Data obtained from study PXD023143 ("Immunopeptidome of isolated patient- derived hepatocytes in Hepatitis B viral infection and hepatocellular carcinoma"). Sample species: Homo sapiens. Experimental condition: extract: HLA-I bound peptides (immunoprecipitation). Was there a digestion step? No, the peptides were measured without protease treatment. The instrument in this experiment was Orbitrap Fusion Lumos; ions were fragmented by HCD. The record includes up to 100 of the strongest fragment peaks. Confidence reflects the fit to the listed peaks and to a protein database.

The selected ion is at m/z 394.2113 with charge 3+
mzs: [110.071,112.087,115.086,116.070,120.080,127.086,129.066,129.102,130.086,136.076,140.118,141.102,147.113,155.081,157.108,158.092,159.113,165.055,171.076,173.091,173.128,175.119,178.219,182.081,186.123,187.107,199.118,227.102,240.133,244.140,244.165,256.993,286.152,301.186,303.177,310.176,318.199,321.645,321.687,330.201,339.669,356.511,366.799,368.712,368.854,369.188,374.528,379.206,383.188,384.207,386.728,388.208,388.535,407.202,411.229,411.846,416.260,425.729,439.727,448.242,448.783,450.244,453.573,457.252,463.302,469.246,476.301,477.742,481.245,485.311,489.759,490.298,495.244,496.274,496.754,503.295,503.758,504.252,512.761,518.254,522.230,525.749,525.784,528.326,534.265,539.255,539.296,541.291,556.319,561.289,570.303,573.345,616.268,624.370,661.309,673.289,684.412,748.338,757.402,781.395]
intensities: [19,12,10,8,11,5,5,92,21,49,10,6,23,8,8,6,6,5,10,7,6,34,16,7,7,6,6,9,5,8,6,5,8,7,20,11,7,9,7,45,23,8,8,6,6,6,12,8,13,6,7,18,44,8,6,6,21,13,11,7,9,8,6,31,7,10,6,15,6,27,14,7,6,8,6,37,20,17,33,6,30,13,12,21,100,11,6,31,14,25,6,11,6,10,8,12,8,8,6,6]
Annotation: [(112.087, "immonium R-NH3"), (136.076, "immonium Y"), (157.108, "y_1-H2O"), (158.092, "y_1-NH3"), (175.119, "y_1"), (244.140, "b_2"), (286.152, "y_2-NH3"), (303.177, "y_2"), (321.687, "y_5-NH3^2"), (330.201, "y_5^2"), (339.669, "b_5^2"), (379.206, "a_3"), (383.188, "b_6^2"), (388.208, "prec-H2O^3"), (388.535, "prec-NH3^3"), (407.202, "b_3"), (416.260, "y_3"), (439.727, "b_7^2"), (469.246, "y_7^2"), (495.244, "b_8-NH3^2"), (503.295, "y_4"), (503.758, "b_8^2"), (504.252, "y_8-NH3^2"), (512.761, "y_8^2"), (522.230, "b_4"), (661.309, "b_5-NH3"), (748.338, "b_6-NH3")]
Suggested sequence: RSYDRSLQR
Chance of being right: 99%
Theoretical neutral mass: 1179.6109 Da | Mass error: +1.0 ppm | Cleavages seen: 8 of 8 | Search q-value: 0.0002 | Protein's organism: Homo sapiens | Neutral mass: 1179.612 Da | Order not fixed by the main ion series: none